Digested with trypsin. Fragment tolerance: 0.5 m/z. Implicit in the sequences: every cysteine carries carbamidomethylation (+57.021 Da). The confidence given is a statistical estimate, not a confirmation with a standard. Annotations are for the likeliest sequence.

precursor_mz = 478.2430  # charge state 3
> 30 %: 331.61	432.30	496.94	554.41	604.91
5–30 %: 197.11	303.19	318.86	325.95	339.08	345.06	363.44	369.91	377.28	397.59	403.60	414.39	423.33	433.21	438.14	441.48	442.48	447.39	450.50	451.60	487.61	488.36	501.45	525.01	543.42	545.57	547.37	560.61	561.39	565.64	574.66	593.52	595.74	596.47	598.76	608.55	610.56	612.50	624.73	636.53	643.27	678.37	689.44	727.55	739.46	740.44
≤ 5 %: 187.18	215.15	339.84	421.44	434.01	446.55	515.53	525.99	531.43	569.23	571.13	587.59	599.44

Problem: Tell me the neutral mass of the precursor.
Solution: The neutral mass is 1431.707 Da, from (m/z − 1.00728) × 3.

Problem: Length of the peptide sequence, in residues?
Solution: A total of 12 residues.

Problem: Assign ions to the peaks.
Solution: 303.19 = y3 +AGR, 432.30 = y4 +E, 561.39 = y5 +E, 689.44 = y6 +K, 496.94 = y8 2+ +FR, 331.61 = y8 3+, 554.41 = y9 2+ +D, 604.91 = y10 2+ +T, 501.45 = b8 2+, 565.64 = b9 2+ +E, 423.33 = y7 2+ or b4-H2O, 433.21 = y4 isotope

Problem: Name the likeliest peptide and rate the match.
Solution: [-17.0265]-QLTDFRKEEAGR
Chance of being right: 99%

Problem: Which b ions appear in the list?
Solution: b8 and b9.